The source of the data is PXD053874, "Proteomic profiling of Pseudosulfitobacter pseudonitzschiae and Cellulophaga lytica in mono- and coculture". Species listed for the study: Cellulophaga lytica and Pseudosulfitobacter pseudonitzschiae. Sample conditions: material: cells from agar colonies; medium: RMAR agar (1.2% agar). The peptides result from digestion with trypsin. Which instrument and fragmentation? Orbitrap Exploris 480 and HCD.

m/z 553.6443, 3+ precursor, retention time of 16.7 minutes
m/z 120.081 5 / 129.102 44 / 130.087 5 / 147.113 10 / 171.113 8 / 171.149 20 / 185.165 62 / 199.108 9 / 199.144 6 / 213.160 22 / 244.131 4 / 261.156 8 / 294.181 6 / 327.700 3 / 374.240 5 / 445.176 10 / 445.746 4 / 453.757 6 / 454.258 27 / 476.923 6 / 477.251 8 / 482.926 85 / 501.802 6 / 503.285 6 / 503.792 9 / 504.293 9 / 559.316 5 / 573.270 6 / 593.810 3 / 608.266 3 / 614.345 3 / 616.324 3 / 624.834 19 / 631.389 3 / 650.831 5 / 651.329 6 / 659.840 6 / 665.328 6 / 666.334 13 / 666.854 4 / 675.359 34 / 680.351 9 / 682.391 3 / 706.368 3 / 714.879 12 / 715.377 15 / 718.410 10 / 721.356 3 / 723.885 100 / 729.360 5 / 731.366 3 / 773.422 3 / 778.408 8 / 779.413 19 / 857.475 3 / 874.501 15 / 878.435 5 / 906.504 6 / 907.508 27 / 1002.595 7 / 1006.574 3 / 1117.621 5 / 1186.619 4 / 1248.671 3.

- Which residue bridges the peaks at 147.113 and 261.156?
  The spacing comes out at 114.043. That corresponds to asparagine (N), residue mass 114.043.

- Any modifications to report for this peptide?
  No reportable modification.

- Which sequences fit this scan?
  {"IVPTMDKGVSKELNK": "very high, 99%"}

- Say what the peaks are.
  129.102  y1-H2O
130.087  y1-NH3
147.113  y1
171.113  internal PT-CO
185.165  a2
199.108  internal PT
213.160  b2
244.131  y2-NH3
261.156  y2
374.240  y3
445.176  internal PTMD
482.926  y13+++
501.802  y9++
503.285  y4
559.316  y10++
573.270  internal PTMDK
616.324  y11-NH3++
624.834  y11++
675.359  y12++
714.879  y13-H2O++
715.377  y13-NH3++
718.410  y6
723.885  y13++
773.422  y14++
857.475  y8-NH3
874.501  y8
1002.595  y9
1117.621  y10
1248.671  y11